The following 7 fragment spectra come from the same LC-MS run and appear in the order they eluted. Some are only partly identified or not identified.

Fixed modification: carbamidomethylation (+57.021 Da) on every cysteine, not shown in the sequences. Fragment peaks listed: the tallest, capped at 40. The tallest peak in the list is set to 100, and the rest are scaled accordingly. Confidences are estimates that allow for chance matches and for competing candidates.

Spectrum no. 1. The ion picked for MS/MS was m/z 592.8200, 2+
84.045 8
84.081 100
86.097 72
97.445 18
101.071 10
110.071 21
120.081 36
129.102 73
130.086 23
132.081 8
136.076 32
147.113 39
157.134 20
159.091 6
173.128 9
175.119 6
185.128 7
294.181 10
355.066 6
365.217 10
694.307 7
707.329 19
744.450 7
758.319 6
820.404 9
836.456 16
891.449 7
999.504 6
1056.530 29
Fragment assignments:
m/z 147.113: y1
m/z 294.181: y2
m/z 365.217: y3
m/z 836.456: y7
m/z 999.504: y8
m/z 1056.530: y9
m/z 707.329: b6
m/z 820.404: b7
m/z 891.449: b8
m/z 129.102: y1-H2O
m/z 130.086: y1-NH3
m/z 157.134: LA-CO internal
m/z 185.128: LA internal
m/z 84.045: imm. Q-NH3
m/z 84.081: imm. K-NH3
m/z 86.097: imm. L/I
m/z 101.071: imm. Q
m/z 120.081: imm. F
m/z 136.076: imm. Y
Best candidate: KGYTQQ[Deamidated]LAFK
Posterior probability: 50%
Not ruled out: KGYTQ[Deamidated]QLAFK 45%
Localization is not certain.

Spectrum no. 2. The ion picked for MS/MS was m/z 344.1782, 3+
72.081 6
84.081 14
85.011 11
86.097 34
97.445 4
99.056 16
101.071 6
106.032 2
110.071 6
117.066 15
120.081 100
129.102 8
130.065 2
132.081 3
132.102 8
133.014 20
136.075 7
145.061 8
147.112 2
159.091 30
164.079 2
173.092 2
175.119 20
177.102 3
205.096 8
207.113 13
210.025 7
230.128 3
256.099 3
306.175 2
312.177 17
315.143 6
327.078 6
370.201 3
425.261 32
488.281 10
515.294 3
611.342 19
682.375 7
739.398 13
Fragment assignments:
m/z 175.119: y1
m/z 312.177: y2
m/z 425.261: y3
m/z 611.342: y4
m/z 306.175: y4++
m/z 682.375: y5
m/z 739.398: y6
m/z 370.201: y6++
m/z 145.061: b2
m/z 117.066: a2
m/z 177.102: FG-CO internal
m/z 205.096: FG internal
m/z 315.143: GAW internal
m/z 86.097: imm. L/I
m/z 110.071: imm. H
m/z 120.081: imm. F
m/z 159.091: imm. W
Best candidate: GSFGAWLHR
Posterior probability: 99%
Not ruled out: none close
Explained intensity: 67%

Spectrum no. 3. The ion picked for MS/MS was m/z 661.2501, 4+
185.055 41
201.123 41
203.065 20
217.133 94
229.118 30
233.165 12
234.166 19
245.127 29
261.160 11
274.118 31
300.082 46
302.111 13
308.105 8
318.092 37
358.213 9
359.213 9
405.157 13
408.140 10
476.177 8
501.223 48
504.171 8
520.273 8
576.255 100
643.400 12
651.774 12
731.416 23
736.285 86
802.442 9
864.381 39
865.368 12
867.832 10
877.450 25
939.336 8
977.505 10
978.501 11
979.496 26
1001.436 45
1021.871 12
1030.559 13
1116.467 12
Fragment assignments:
m/z 576.255: y5
m/z 736.285: y6
m/z 864.381: y7
m/z 1001.436: y8
m/z 501.223: y8++
m/z 1116.467: y9
m/z 651.774: y10++
m/z 867.832: y14++
m/z 203.065: b2
m/z 318.092: b3
m/z 504.171: b4
m/z 939.336: y15-NH3++
m/z 185.055: b2-H2O
m/z 300.082: b3-H2O
m/z 476.177: a4
m/z 217.133: PF-CO internal
m/z 245.127: PF internal
m/z 274.118: DW-CO internal
m/z 302.111: DW internal
m/z 308.105: FC internal
m/z 405.157: PFC internal
Best candidate: DSDWPFCSDDDWN[Deamidated]HKCPSGCR
Posterior probability: 98%
Not ruled out: none close
Explained intensity: 70%

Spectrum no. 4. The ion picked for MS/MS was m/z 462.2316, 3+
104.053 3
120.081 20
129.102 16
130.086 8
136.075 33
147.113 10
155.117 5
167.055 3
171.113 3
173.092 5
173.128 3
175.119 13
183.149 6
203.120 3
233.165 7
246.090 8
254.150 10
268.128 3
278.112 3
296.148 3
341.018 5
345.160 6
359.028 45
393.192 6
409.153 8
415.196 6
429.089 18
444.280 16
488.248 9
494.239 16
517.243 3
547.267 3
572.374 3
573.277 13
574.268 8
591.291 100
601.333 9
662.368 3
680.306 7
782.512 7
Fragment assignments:
m/z 175.119: y1
m/z 393.192: y3
m/z 494.239: y4
m/z 591.291: y5
m/z 296.148: y5++
m/z 173.092: b2
m/z 517.243: b5
m/z 680.306: b6
m/z 573.277: y5-H2O
m/z 574.268: y5-NH3
m/z 254.150: b3-H2O
m/z 246.090: MN internal
m/z 278.112: NY internal
m/z 345.160: VMN internal
m/z 409.153: MNY internal
m/z 488.248: NYLP internal
m/z 104.053: imm. M
m/z 136.075: imm. Y
Best candidate: ATVMNYLPTSMR picked at isotope +1
Posterior probability: 99%
Not ruled out: none close
Explained intensity: 56%

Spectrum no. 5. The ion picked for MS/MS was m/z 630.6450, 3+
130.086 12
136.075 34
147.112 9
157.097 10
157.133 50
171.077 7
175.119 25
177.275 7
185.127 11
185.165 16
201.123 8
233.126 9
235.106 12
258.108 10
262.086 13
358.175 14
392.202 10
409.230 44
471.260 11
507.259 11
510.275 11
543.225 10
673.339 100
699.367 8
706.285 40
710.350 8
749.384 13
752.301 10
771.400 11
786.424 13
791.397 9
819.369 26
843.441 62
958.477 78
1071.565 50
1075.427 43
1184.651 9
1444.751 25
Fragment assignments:
m/z 175.119: y1
m/z 409.230: y3
m/z 510.275: y4
m/z 673.339: y5
m/z 786.424: y6
m/z 843.441: y7
m/z 958.477: y8
m/z 1071.565: y9
m/z 1184.651: y10
m/z 1444.751: y12
m/z 771.400: y13++
m/z 262.086: b2
m/z 543.225: b5
m/z 706.285: b6
m/z 819.369: b7
m/z 392.202: y3-NH3
m/z 358.175: PPY internal
m/z 471.260: PPYI internal
m/z 699.367: PPYILN[Deamidated] internal
m/z 136.075: imm. Y
Best candidate: TCSPPYILN[Deamidated]GIYTPHR
Posterior probability: 99%
Not ruled out: none close
Explained intensity: 70%

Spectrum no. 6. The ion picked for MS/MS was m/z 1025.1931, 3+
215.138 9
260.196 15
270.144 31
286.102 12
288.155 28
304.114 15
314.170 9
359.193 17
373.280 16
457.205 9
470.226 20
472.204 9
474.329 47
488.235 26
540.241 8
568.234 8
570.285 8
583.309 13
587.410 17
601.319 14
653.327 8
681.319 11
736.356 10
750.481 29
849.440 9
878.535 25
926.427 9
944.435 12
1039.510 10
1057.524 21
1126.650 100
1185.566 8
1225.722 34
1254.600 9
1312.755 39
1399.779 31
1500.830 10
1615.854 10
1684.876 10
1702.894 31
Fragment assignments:
m/z 260.196: y2
m/z 373.280: y3
m/z 474.329: y4
m/z 587.410: y5
m/z 750.481: y6
m/z 878.535: y7
m/z 1126.650: y9
m/z 1225.722: y10
m/z 1312.755: y11
m/z 1399.779: y12
m/z 1500.830: y13
m/z 1615.854: y14
m/z 1702.894: y15
m/z 288.155: b3
m/z 359.193: b4
m/z 488.235: b5
m/z 601.319: b6
m/z 944.435: b9
m/z 1057.524: b10
m/z 1185.566: b11
m/z 1684.876: y15-H2O
m/z 270.144: b3-H2O
m/z 470.226: b5-H2O
m/z 583.309: b6-H2O
m/z 926.427: b9-H2O
m/z 1039.510: b10-H2O
m/z 1254.600: b12-H2O
m/z 215.138: LT internal
m/z 286.102: SDT-H2O internal
m/z 304.114: SDT internal
m/z 314.170: IAE internal
m/z 457.205: LNNN[Deamidated] internal
Best candidate: SSIAELNNN[Deamidated]IQSVSDTSSVTFQYLTLLK
Posterior probability: 50%
Not ruled out: SSIAELNN[Deamidated]NIQSVSDTSSVTFQYLTLLK 30%; SSIAELN[Deamidated]NNIQSVSDTSSVTFQYLTLLK 15%
Localization is not certain.

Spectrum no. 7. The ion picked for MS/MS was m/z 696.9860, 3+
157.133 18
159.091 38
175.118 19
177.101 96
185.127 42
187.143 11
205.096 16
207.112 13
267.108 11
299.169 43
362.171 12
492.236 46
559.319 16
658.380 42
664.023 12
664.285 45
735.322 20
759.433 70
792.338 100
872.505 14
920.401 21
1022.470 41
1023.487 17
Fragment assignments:
m/z 175.118: y1
m/z 492.236: y3
m/z 664.285: y5
m/z 735.322: y6
m/z 792.338: y7
m/z 920.401: y8
m/z 205.096: b2
m/z 1022.470: b9
m/z 177.101: a2
m/z 267.108: HE internal
m/z 159.091: imm. W
Best candidate: GFFSFVHEAFQGAGDMWR
Posterior probability: 90%
Not ruled out: none close
Explained intensity: 59%

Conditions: Protease: trypsin. These spectra were measured on Q Exactive Plus.